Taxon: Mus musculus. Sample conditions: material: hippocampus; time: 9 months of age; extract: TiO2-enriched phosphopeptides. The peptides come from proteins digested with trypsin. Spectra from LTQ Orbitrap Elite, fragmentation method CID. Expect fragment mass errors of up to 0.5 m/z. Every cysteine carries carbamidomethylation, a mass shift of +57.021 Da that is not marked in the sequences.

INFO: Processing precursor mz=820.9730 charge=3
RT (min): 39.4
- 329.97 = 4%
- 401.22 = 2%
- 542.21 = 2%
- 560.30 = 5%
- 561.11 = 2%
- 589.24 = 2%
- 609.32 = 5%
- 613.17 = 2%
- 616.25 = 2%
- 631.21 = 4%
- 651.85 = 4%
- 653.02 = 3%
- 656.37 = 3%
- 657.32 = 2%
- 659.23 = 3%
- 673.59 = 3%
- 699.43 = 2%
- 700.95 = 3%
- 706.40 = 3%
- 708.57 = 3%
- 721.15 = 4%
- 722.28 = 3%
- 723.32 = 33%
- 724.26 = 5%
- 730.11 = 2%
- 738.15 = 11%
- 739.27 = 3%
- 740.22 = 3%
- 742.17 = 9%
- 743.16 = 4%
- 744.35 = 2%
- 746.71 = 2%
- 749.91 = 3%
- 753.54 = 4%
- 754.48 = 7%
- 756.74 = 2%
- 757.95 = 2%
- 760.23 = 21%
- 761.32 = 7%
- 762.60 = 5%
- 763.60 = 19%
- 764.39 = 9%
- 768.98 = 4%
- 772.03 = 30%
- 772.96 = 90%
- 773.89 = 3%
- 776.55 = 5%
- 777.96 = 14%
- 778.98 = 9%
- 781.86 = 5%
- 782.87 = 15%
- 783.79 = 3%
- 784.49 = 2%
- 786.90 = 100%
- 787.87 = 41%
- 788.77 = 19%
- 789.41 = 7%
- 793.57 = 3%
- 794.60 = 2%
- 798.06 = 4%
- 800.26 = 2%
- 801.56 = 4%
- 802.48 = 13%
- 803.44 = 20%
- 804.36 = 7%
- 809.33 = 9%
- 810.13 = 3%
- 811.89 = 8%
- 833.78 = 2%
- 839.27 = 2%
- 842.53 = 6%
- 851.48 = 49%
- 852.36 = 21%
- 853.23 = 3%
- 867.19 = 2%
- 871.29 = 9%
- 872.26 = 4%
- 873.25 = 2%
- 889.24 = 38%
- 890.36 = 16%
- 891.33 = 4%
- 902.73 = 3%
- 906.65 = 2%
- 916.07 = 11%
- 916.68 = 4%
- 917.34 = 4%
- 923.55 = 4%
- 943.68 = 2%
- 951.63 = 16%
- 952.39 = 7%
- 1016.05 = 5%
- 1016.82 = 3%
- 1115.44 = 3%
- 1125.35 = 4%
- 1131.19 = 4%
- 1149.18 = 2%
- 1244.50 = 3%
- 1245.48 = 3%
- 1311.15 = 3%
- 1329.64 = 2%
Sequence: AETEEAEEPEEDGEDNAS(+79.97)GSASK 0.40; alternatively AETEEAEEPEEDGEDNASGSAS(+79.97)K 0.30; alternatively AETEEAEEPEEDGEDNASGS(+79.97)ASK 0.30
Protein: Microtubule-associated protein 1B (Map1b, P14873)
Species: Mus musculus
Observed mass: 2459.897 Da
Annotated peaks under the best match:
* 616.25 = y6
* 609.32 = y12++
* 738.15 = y14++
* 786.90 = y15++
* 851.48 = y16++
* 951.63 = y18++
* 631.21 = b6
* 760.23 = b7
* 889.24 = b8
* 1115.44 = b10
* 1244.50 = b11
* 772.96 = b14++
* 589.24 = y7-H3PO4
* 777.96 = y15-H2O++
* 802.48 = y16-H3PO4++
* 742.17 = b7-H2O
* 871.29 = b8-H2O
* 916.07 = y17++ or y9
* 743.16 = b7-H2O isotope
* 761.32 = b7 isotope
* 872.26 = b8-H2O isotope
* 890.36 = b8 isotope